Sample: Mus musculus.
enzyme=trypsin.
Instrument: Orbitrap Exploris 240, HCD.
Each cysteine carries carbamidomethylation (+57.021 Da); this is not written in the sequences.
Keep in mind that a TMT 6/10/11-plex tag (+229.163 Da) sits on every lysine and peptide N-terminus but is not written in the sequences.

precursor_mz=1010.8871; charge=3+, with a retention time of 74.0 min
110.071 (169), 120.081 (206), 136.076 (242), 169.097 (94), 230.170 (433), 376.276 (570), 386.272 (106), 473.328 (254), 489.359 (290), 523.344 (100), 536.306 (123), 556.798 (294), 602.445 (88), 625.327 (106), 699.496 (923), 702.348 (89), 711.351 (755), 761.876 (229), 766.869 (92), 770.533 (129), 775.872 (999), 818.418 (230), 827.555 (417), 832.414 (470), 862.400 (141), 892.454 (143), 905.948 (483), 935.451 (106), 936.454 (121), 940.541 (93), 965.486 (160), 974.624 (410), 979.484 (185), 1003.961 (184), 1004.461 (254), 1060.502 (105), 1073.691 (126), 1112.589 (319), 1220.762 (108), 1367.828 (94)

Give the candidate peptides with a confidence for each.
RPQTVEGDHGDEIFFVFGAPLLK
Posterior probability: 0.99

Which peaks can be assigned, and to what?
376.276: y_1+
489.359: y_2+
602.445: y_3+
699.496: y_4+
770.533: y_5+
827.555: y_6+
974.624: y_7+
1073.691: y_8+
1220.762: y_9+
1367.828: y_10+
386.272: b_1+
940.541: b_6+
1112.589: b_8+
556.798: b_8++
625.327: b_9++
711.351: b_11++
775.872: b_12++
832.414: b_13++
905.948: b_14++
979.484: b_15++
702.348: b_11-H2O++
766.869: b_12-H2O++
169.097: internal-AP
110.071: imm. H
120.081: imm. F
230.170: cleaved tag